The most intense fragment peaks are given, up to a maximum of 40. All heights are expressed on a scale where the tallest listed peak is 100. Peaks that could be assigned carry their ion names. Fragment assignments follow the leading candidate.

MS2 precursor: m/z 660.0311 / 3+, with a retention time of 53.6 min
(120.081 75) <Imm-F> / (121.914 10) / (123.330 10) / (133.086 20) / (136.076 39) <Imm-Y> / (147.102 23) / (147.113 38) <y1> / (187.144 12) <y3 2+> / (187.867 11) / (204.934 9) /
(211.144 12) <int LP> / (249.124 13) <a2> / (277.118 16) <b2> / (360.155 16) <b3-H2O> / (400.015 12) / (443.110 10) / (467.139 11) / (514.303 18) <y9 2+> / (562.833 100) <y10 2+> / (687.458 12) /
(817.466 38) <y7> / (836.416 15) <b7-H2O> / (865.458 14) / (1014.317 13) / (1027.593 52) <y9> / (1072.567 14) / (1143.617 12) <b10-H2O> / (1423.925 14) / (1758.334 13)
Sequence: FETLSYLPPLTVEDLLK
Estimated probability: 0.90
Matched intensity: 70%
Bonds covered: 6 of 16
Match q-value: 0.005
Neutral mass: 1977.071 Da
Order not fixed by the main ion series: F1-E2, T3-L7, P9-L10, T11-D14

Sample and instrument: Sample source (organism): Oryza sativa. Conditions of this sample: material: etiolated seedlings; treatment: ethylene; dose: 10 μL/L; time: 8 h ethylene, 2-day-old seedlings; extract: GFP-Trap immunoprecipitation. Proteolytic enzyme: trypsin. Measurements were performed with Q Exactive as the instrument.